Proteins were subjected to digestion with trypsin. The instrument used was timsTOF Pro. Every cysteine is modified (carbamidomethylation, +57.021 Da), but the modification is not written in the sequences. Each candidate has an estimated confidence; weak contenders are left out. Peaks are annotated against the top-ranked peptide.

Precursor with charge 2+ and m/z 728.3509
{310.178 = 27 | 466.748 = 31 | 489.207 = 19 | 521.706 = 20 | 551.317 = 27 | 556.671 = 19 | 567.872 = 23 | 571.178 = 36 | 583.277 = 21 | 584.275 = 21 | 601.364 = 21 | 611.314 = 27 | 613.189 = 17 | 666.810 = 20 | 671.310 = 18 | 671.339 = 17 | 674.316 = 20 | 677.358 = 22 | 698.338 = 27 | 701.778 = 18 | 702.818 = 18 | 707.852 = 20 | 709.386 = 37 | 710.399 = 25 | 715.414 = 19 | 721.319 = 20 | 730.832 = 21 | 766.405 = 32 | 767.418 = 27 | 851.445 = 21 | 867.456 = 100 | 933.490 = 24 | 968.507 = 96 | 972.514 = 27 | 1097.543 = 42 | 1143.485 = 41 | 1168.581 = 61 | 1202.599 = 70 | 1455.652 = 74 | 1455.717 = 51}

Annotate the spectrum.
y8 (867.456); y9 (968.507); y11 (1168.581); y10 (1097.543); y6 (709.386); y7 (766.405); y4 (551.317); y2 (310.178)

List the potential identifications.
SEAAETTGGTQLYK (0.99)

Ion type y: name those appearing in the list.
y2, y4, y6, y7, y8, y9, y10 and y11.

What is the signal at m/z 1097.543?
The peak at m/z 1097.543 belongs to y10, i.e. the last 10 residues (ETTGGTQLYK), charge 1+.

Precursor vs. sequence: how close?
The error is -1.1 ppm relative to the theoretical m/z of 728.3517.

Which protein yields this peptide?
Neogenin 1a (neo1a, A0A8C9YV26, Sander lucioperca), residues 692 to 705.